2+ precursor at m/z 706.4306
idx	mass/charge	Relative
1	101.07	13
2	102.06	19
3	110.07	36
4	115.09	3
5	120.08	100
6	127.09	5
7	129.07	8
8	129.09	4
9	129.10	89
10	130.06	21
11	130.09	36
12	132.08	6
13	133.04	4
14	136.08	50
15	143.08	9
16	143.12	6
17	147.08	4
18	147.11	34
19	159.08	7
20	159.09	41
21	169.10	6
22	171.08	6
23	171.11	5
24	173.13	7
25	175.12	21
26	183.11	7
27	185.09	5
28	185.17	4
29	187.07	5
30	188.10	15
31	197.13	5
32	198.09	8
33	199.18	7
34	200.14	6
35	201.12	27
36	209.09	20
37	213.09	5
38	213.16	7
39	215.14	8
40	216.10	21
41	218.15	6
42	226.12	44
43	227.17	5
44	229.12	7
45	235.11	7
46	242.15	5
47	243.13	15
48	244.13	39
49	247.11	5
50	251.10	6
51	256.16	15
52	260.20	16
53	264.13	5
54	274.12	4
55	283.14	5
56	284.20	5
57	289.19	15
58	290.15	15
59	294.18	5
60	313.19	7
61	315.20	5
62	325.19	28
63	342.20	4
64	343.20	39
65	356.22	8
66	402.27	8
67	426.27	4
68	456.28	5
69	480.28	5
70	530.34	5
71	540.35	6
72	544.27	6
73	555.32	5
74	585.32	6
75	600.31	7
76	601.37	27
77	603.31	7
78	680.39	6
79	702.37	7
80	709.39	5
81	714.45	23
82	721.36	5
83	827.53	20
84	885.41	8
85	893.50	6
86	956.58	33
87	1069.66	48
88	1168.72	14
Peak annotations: 147.11 (y1), 218.15 (y2), 289.19 (y3), 402.27 (y4), 530.34 (y5), 601.37 (y6), 714.45 (y7), 827.53 (y8), 956.58 (y9), 1069.66 (y10), 1168.72 (y11), 244.13 (b2), 343.20 (b3), 456.28 (b4), 585.32 (b5), 129.10 (y1-18), 130.09 (y1-17), 200.14 (y2-18), 201.12 (y2-17), 226.12 (b2-18), 325.19 (b3-18), 680.39 (b6-18), 315.20 (a3), 256.16 (internal-IAA), 313.19 (internal-LAQ), 342.20 (internal-VLE), 356.22 (internal-LEI), 426.27 (internal-ILAQ), 101.07 (immonium Q), 102.06 (immonium E)
Candidates, best first:
  DKVLEILAQIAAK	almost certain
Molecular formula: C64H114N16O19; Monoisotopic mass: 1410.8446 Da; Mass error: +1.4 ppm; Backbone bonds with an ion: 11 of 12; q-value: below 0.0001; Precursor neutral mass: 1410.847 Da; Order not shown by the fragments: D1-K2

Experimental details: Organism: Mytilus edulis. Experimental condition: material: digestive gland mitochondria; extract: phosphoprotein enrichment; treatment: hypoxia-reoxygenation (10 min anoxia, 15 min reoxygenation). The proteins had been digested by trypsin. Run on Q Exactive.